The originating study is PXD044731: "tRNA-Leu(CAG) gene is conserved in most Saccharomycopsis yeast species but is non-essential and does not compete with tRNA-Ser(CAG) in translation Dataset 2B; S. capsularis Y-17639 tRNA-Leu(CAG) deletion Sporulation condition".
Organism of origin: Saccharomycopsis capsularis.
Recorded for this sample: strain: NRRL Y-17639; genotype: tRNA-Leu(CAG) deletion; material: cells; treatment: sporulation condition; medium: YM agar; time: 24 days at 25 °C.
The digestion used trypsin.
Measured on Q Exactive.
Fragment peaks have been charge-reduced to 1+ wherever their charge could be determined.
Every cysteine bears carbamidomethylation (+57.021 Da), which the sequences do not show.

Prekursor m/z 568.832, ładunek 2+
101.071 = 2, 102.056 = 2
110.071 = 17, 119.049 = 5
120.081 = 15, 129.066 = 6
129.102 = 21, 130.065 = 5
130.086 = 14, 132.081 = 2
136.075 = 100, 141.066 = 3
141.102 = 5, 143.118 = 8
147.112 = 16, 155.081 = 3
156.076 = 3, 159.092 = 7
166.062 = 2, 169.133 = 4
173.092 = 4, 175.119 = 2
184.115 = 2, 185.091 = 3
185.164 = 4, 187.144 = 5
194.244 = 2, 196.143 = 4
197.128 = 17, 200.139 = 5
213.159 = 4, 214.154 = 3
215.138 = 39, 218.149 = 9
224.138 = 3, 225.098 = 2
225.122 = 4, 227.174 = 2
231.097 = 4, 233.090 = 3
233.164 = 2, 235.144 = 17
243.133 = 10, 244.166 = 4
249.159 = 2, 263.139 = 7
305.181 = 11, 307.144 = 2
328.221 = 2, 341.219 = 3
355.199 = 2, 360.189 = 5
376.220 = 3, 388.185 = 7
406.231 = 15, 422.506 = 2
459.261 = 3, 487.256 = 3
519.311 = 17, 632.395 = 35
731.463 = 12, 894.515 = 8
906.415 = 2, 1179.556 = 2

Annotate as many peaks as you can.
m/z 147.11: y1 +K
m/z 218.15: y2 +A
m/z 305.18: y3 +S
m/z 406.23: y4 +T
m/z 519.31: y5 +L
m/z 632.40: y6 +L
m/z 731.46: y7 +V
m/z 243.13: b2 +EL
m/z 129.10: y1-H2O
m/z 130.09: y1-NH3
m/z 200.14: y2-H2O
m/z 225.12: b2-H2O
m/z 388.19: b3-H2O
m/z 487.26: b4-H2O
m/z 102.06: a1
m/z 215.14: a2
m/z 185.16: int VL-CO
m/z 213.16: int VL
m/z 227.17: int LL
m/z 235.14: int YV-CO
m/z 263.14: int YV
m/z 328.22: int LLT
m/z 376.22: int LYV
m/z 136.08: Y immonium

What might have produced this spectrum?
ELYVLLTSAK
Assignment confidence: 99%

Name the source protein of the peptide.
PCI domain-containing protein (DASC09_000900, A0AAV5QEC5, Saccharomycopsis crataegensis), residues 130 to 139.

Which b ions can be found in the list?
b2.

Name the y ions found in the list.
y1, y2, y3, y4, y5, y6 and y7.